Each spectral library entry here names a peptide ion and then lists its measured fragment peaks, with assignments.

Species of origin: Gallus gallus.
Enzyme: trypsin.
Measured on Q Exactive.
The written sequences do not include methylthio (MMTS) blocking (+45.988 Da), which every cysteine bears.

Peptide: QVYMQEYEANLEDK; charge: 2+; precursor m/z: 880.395
101.076	210	?
104.053	164	M immonium
110.072	169	?
120.081	41	?
129.097	323	?
130.085	112	y1-NH3
136.076	865	Y immonium
138.092	69	?
147.113	174	y1
149.074	35	?
155.113	100	?
159.092	188	?
175.119	181	?
183.114	577	?
186.088	32	int. AN
200.139	999	a2
210.123	234	b2-H2O
219.123	107	?
228.134	617	b2
235.123	129	?
240.108	68	?
244.129	57	y2-H2O
258.114	150	?
260.107	114	int. MQ
262.139	270	y2
267.117	167	int. YM-CO
293.113	72	int. EY
295.112	57	int. YM
299.170	34	int. ANL
325.187	46	?
346.176	48	?
364.149	38	int. YEA
374.171	339	b3-NH3
378.114	93	?
389.149	65	int. MQE
391.195	343	b3
404.145	59	?
423.169	82	int. YMQ
429.214	137	?
481.254	56	?
504.265	150	y4
509.250	63	?
522.237	70	b4
552.214	73	int. YMQE
583.282	56	?
610.772	89	y10-H2O++
618.311	214	y5
632.280	56	b5-H2O
689.349	360	y6
762.320	116	b6-NH3
765.933	85	?
801.392	59	?
818.390	289	y7
871.387	347	parent-H2O++
981.451	432	y8
1092.474	91	y9-H2O
1110.495	374	y9
1124.459	55	b9-H2O
1179.592	44	?
1221.522	279	y10-NH3
1238.546	331	y10
1267.593	59	?
1369.591	292	b11
1532.651	392	y12
Reliability: high, 99%

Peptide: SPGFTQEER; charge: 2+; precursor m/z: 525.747
101.074	149	?
110.072	144	?
120.081	271	F immonium
127.083	103	?
129.098	287	?
130.081	118	?
136.076	621	?
141.086	175	?
143.112	71	?
145.096	522	?
147.112	210	?
155.082	213	?
157.098	528	a2
159.100	141	?
161.128	151	?
169.099	71	?
173.093	271	?
175.119	270	y1
177.102	74	?
185.096	291	?
187.084	63	?
197.131	110	?
207.108	59	?
214.142	80	?
221.100	57	?
224.112	136	?
226.134	78	?
230.104	55	?
232.166	215	?
235.088	89	?
242.117	265	?
244.161	210	?
252.109	125	?
258.130	49	?
262.152	75	?
267.145	112	?
295.144	77	?
302.145	72	?
304.160	322	y2
331.153	185	?
359.196	65	?
361.188	109	?
379.236	85	?
433.206	69	y3
449.217	118	?
473.227	69	y8-H2O++
482.230	464	y8++
516.220	54	?
550.228	56	?
561.263	144	y4
564.245	177	?
643.284	56	?
662.311	549	y5
679.272	76	?
718.322	215	?
790.308	49	?
801.477	49	?
807.332	71	?
809.378	321	y6
848.386	92	y7-H2O
866.400	999	y7
881.382	179	?
950.412	56	?
963.451	49	y8
Reliability: high, 99%

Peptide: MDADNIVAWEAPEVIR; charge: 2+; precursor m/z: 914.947
101.071	147	?
104.053	73	M immonium
110.072	118	?
120.081	226	?
127.384	35	?
129.102	139	?
133.061	49	?
136.076	159	?
141.085	80	?
143.118	59	?
147.113	80	?
156.078	39	?
159.088	161	?
167.082	36	?
169.078	166	?
171.113	54	?
173.128	39	?
175.119	204	y1
183.113	36	?
186.087	307	?
197.130	37	?
199.109	50	?
201.110	140	?
214.122	62	?
217.082	67	?
228.134	75	?
230.106	305	?
235.147	35	?
243.133	57	?
247.075	71	b2
258.145	48	?
261.140	82	?
267.148	45	?
288.215	57	?
297.155	94	?
301.117	63	int. ADN
315.165	40	?
318.131	99	?
326.173	75	int. PEV
414.198	76	int. ADNI
485.196	80	?
498.288	45	?
503.208	64	?
530.180	127	?
547.182	56	b5
613.366	131	y5
643.239	56	b6-NH3
645.353	112	?
654.354	88	?
660.268	75	b6
664.356	91	?
679.053	51	?
684.402	133	y6
758.445	103	?
813.452	105	y7
829.473	112	?
900.504	222	?
999.527	289	y8
1031.541	244	?
1070.564	600	y9
1169.637	387	y10
1327.704	999	?
Reliability: high, 99%